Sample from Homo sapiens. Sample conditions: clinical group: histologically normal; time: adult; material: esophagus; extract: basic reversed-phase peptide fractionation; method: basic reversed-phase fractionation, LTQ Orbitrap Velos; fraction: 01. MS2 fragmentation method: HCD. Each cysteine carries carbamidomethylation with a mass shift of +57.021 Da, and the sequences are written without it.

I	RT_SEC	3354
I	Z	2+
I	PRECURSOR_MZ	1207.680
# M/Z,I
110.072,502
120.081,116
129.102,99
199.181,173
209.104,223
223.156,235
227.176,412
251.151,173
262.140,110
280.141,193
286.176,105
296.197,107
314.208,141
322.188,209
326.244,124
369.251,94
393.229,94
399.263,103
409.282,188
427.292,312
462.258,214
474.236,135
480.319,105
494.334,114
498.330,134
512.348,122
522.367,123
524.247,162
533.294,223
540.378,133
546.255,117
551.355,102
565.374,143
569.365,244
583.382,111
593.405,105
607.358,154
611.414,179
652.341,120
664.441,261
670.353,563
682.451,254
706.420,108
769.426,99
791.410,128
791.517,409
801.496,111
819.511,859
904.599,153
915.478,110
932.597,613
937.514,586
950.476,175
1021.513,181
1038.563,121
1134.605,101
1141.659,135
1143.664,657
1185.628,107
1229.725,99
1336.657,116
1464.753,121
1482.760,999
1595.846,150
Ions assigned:
262.140: y2 +DK
462.258: y4 +SL
533.294: y5 +A
670.353: y6 +H
769.426: y7 +V
937.514: y9 +PA
1038.563: y10 +T
1185.628: y11 +F
1482.760: y14 +PAE
1595.846: y15 +L
227.176: b2 +LL
326.244: b3 +V
427.292: b4 +T
540.378: b5 +L
611.414: b6 +A
682.451: b7 +A
819.511: b8 +H
932.597: b9 +L
1229.725: b12 +PAE
129.102: y1-H2O
652.341: y6-H2O
1464.753: y14-H2O
409.282: b4-H2O
522.367: b5-H2O
593.405: b6-H2O
664.441: b7-H2O
801.496: b8-H2O
199.181: a2
791.517: a8
904.599: a9
209.104: int. AH
223.156: int. HL-CO
251.151: int. HL
280.141: int. AAH
286.176: int. TLA
296.197: int. LVT-H2O
314.208: int. LVT
322.188: int. AHL
546.255: int. PAEFT
110.072: Imm-H
120.081: Imm-F
Peptide candidates:
- LLVTLAAHLPAEFTPAVHASLDK [0.99]
Modifications: none | Explained intensity: 74% | Observed mass: 2413.345 Da | Residues whose order the peaks leave open: P10-E12, P15-A16, S20-L21, D22-K23